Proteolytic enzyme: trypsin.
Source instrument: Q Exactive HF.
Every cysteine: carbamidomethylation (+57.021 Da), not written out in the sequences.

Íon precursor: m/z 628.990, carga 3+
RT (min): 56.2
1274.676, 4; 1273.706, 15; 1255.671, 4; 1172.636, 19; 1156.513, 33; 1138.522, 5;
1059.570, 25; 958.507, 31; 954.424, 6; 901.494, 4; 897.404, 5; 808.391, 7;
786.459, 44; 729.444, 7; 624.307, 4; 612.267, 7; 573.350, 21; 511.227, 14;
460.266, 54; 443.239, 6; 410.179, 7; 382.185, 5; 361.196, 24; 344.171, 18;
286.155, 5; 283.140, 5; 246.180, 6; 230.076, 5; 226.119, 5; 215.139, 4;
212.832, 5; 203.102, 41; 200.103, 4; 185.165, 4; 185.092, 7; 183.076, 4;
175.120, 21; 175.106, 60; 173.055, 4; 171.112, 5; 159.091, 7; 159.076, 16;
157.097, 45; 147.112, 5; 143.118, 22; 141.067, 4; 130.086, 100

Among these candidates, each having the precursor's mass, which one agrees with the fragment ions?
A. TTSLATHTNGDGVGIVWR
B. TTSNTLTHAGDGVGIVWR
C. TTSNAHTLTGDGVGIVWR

C, namely TTSNAHTLTGDGVGIVWR. Number of matched b and y ions: 10 for A, 10 for B and 14 for C.

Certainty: 0.99
Peak labels: 141.067 int TG-H2O, 143.118 int GI-CO, 157.097 int GV, 159.076 int TG, 159.091 Imm-W, 171.112 int GI, 173.055 int GD, 175.106 a2, 175.120 y1, 185.092 b2-H2O, 203.102 b2, 215.139 int TL, 230.076 int GDG, 286.155 int VW, 344.171 y2-NH3, 361.196 y2, 410.179 int SNAH, 443.239 y3-NH3, 460.266 y3, 573.350 y4, 612.267 b6, 729.444 y6, 786.459 y7, 808.391 b8-H2O, 901.494 y8, 958.507 y9, 1059.570 y10, 1138.522 b12-H2O, 1156.513 b12, 1172.636 y11, 1255.671 y12-H2O, 1273.706 y12